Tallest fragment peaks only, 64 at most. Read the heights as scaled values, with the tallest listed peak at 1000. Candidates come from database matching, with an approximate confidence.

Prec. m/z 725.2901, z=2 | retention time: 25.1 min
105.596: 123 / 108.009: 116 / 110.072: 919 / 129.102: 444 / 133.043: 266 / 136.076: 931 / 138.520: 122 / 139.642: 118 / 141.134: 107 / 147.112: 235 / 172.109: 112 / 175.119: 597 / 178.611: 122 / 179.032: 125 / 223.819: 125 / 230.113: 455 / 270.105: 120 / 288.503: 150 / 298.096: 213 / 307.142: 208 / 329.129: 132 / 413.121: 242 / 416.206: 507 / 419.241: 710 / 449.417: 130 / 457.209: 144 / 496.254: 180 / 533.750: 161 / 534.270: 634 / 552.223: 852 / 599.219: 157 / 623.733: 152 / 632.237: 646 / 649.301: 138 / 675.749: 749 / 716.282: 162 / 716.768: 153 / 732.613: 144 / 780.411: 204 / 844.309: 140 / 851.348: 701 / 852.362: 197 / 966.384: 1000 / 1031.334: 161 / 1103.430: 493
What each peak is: y1 +R at 175.119, y3 +IM at 419.241, y4 +D at 534.270, y5 +D at 649.301, y7 +SD at 851.348, y8 +D at 966.384, y9 +H at 1103.430, y9++ at 552.223, y10++ +C(cam) at 632.237, y11++ +S at 675.749, b5 at 599.219, b9 at 1031.334, y10-NH3++ at 623.733, b3-H2O at 329.129, parent-H2O++ at 716.282, parent-NH3++ at 716.768, int. C(cam)H at 298.096, int. C(cam)HD at 413.121, immonium H at 110.072, immonium C(cam) at 133.043
ID: VSC(cam)HDSDDDIMR [99%]
Modifications: carbamidomethylation on C3 | Error: -0.3 ppm | Backbone bonds with an ion: 9 of 11 | Source protein: Nucleolar protein 8 (NOL8, Q76FK4) | Residues: 360-371 | Residues the ladder does not order: S6-D7, I10-M11

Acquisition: The sample material stems from Homo sapiens. Conditions of this sample: strain: LoVo. Digestion of the proteins employed trypsin. The spectra were recorded with HCD fragmentation.